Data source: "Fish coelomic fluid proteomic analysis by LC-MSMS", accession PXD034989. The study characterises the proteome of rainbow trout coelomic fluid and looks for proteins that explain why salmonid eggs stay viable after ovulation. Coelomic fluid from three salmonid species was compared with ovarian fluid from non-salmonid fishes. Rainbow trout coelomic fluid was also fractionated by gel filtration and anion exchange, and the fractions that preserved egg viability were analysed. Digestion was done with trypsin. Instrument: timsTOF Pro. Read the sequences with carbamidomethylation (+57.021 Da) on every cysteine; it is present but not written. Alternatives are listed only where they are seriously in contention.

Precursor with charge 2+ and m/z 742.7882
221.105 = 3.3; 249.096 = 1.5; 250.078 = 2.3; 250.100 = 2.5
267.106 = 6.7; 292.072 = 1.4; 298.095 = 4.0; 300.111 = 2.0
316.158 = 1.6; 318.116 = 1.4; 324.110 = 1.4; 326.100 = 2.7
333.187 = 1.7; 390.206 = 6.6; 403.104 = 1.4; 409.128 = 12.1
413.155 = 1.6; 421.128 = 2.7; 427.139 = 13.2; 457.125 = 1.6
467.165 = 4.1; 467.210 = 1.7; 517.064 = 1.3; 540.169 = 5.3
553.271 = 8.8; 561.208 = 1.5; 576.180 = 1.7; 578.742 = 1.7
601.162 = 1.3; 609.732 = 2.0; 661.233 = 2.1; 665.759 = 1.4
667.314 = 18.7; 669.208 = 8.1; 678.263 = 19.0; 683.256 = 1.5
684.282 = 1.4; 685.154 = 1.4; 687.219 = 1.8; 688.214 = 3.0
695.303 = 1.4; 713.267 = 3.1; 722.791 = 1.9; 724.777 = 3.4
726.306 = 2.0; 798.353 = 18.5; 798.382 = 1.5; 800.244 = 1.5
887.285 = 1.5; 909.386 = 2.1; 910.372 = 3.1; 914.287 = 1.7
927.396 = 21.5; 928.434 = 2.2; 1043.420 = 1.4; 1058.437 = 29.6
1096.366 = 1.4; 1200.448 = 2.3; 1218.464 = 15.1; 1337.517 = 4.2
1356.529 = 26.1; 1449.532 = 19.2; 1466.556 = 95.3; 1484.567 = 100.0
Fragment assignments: 333.19 y3, 390.21 y4, 553.27 y5, 667.31 y6, 798.35 y7, 927.40 y8, 1058.44 y9, 1218.46 y10, 609.73 y10^2, 678.26 y11^2, 267.11 b2, 427.14 b3, 687.22 b5, 316.16 y3-17, 909.39 y8-18, 910.37 y8-17, 1200.45 y10-18, 1337.52 y11-18, 249.10 b2-18, 409.13 b3-18, 540.17 b4-18, 669.21 b5-18, 800.24 b6-18, 914.29 b7-18, 1484.57 prec
Assignment: EHCMEMNYGASR
ID confidence: very strong, 99%
Next best: n/a
Formula: C58H89N19O21S3